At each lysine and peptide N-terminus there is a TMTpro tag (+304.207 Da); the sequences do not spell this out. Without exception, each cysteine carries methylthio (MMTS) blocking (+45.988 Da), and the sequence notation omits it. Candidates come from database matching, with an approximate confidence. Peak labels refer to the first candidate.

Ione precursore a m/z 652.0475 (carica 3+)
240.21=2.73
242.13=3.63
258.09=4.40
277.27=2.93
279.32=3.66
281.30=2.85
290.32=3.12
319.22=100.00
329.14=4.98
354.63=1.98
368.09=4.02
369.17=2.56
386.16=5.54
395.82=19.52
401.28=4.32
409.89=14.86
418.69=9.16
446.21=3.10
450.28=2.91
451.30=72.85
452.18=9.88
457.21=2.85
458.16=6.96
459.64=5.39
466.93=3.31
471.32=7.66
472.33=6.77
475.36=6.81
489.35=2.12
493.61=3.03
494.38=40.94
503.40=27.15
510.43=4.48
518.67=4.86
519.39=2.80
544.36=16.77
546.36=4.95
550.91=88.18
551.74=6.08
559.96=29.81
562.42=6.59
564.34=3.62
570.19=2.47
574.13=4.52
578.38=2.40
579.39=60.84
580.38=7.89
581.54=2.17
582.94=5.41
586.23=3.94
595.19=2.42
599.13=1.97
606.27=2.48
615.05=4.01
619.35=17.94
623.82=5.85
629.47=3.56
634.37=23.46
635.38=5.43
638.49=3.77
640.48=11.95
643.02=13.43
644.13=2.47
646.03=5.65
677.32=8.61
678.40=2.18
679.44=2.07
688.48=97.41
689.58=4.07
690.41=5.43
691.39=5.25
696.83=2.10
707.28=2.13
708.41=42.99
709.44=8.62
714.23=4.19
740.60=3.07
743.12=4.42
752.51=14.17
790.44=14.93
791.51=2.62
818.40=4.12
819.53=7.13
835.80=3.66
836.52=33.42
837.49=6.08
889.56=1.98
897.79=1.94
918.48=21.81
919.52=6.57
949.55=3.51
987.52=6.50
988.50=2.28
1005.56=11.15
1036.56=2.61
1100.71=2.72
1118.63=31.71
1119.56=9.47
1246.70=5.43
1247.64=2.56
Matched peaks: y1 (451.30); y2 (579.39); y3 (708.41); y4 (836.52); y4++ (418.69); y5 (949.55); y5++ (475.36); y6 (1036.56); y7++ (582.94); b2 (564.34); b3 (677.32); b4 (790.44); b4++ (395.82); b5 (918.48); b6 (1005.56); b6++ (503.40); b7 (1118.63); b7++ (559.96); b8 (1246.70); b9++ (688.48); b10++ (752.51); y3-H2O (690.41); b6-H2O (987.52); b6-H2O++ (494.38); b7-H2O++ (550.91); y1 13C (452.18); y2 13C (580.38); b3 13C (678.40); y3 13C (709.44); b4 13C (791.51); y4 13C (837.49); b5 13C (919.52); b7 13C (1119.56); b8 13C (1247.64)
Call: MQLLQSLQEQK (confidence 99%)
Mods: only the fixed ones; Molecular formula: C73[13C]14H150N18[15N]4O25S; Intensity explained: 63%; Bond coverage: 9 of 10; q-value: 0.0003

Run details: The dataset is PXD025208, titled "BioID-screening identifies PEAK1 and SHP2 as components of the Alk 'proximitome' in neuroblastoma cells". Sample organism: Homo sapiens. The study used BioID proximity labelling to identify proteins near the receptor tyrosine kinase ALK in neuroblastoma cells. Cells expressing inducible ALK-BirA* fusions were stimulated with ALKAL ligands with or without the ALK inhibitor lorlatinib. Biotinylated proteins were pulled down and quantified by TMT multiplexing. Recorded for this sample: strain: neuroblastoma cell line expressing inducible ALK-BirA*; material: cells; extract: streptavidin pull-down of biotinylated proteins. Digested with trypsin. Fragmentation: CID; instrument: Orbitrap Fusion Lumos. Fragment tolerance: 0.5 m/z.